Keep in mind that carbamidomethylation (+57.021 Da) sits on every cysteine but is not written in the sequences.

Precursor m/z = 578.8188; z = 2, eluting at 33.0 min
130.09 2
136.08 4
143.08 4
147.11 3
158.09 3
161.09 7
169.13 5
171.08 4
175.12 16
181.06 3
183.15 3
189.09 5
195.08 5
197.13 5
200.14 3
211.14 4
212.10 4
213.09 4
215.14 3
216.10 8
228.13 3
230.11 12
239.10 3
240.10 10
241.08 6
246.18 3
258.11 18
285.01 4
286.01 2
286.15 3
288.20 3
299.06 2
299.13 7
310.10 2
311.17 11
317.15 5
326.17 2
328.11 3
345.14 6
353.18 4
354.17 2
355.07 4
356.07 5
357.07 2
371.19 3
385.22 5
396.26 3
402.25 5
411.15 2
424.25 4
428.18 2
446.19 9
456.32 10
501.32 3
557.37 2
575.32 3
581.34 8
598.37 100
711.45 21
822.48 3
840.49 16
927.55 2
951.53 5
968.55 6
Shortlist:
#1 TSQEIPVNIR, 99%
PTMs: none
Chemical formula: C49H85N15O17
Calculated monoisotopic mass: 1155.6248 Da
Explained intensity: 77%
Bonds covered: 8 of 9
Protein match: Cytosolic non-specific dipeptidase (CNDP2, F7B5P1)
Precursor neutral mass: 1155.623 Da
Order not fixed by the main ion series: T1-S2
Fragment assignments:
130.09 2 unassigned
136.08 4 unassigned
143.08 4 unassigned
147.11 3 unassigned
158.09 3 y1-NH3
161.09 7 a2
169.13 5 internal-PV-CO
171.08 4 b2-H2O
175.12 16 y1
181.06 3 unassigned
183.15 3 internal-IP-CO
189.09 5 b2
195.08 5 unassigned
197.13 5 internal-PV
200.14 3 internal-NI-CO
211.14 4 internal-IP
212.10 4 unassigned
213.09 4 unassigned
215.14 3 unassigned
216.10 8 internal-SQ
228.13 3 internal-NI
230.11 12 internal-QE-CO
239.10 3 unassigned
240.10 10 internal-QE-H2O
241.08 6 unassigned
246.18 3 unassigned
258.11 18 internal-QE
285.01 4 unassigned
286.01 2 unassigned
286.15 3 unassigned
288.20 3 y2
299.06 2 unassigned
299.13 7 b3-H2O
310.10 2 unassigned
311.17 11 internal-PVN
317.15 5 b3
326.17 2 unassigned
328.11 3 unassigned
345.14 6 internal-SQE
353.18 4 internal-QEI-H2O
354.17 2 unassigned
355.07 4 unassigned
356.07 5 unassigned
357.07 2 unassigned
371.19 3 internal-QEI
385.22 5 y3-NH3
396.26 3 unassigned
402.25 5 y3
411.15 2 unassigned
424.25 4 internal-IPVN
428.18 2 b4-H2O
446.19 9 b4
456.32 10 unassigned
501.32 3 y4
557.37 2 unassigned
575.32 3 unassigned
581.34 8 y5-NH3
598.37 100 y5
711.45 21 y6
822.48 3 y7-H2O
840.49 16 y7
927.55 2 unassigned
951.53 5 y8-NH3
968.55 6 y8

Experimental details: The sample originates from Equus caballus. The sample: material: synovial fluid; health: osteoarthritis; extract: ProteoMiner low-abundance protein enrichment, on-bead tryptic digest. The protease used was trypsin. Mass spectrometer used: Q Exactive.